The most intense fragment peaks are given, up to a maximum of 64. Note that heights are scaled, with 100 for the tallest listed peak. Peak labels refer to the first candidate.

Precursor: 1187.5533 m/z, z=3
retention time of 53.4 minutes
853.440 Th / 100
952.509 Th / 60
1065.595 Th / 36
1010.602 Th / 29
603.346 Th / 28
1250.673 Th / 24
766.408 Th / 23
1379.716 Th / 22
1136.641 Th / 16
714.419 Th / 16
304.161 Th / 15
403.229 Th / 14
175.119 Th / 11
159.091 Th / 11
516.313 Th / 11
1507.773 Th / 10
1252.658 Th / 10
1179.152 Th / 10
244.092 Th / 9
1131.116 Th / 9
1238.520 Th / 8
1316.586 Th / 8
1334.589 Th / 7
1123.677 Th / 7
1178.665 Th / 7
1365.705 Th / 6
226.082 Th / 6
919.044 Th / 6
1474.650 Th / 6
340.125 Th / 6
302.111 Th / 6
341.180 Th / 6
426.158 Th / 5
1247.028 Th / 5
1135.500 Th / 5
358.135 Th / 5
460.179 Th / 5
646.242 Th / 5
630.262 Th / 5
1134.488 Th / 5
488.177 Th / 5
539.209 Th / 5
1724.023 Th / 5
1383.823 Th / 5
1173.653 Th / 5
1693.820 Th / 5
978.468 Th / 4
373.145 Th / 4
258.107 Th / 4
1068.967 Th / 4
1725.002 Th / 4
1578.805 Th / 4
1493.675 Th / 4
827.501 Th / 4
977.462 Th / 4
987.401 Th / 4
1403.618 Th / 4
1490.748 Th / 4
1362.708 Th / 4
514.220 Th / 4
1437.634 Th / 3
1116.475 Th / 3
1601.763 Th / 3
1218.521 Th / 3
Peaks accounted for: y1 +R 175.119; y2 +E 304.161; y3 +V 403.229; y4 +L 516.313; y5 +S 603.346; y6 +Y 766.408; y7 +S 853.440; y8 +V 952.509; y9 +L 1065.595; y11 +NA 1250.673; y12 +E 1379.716; y13 +Q 1507.773; y14 +A 1578.805; b2 +EN 244.092; b3 +N 358.135; y13-NH3 1490.748; b2-H2O 226.082; b3-H2O 340.125; int(QE) 258.107
Match: ENNPPGC[+57.0215]HIFTVSARDADAQENALVSYSLVER selected as M+1, probability 70%; alternatively ENNPPGC[+57.0215]HIFTVSAR[+0.9840]DADAQENALVSYSLVER, probability 20%

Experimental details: The sample is from Homo sapiens. Cleavage enzyme: trypsin. Fragmentation used: HCD.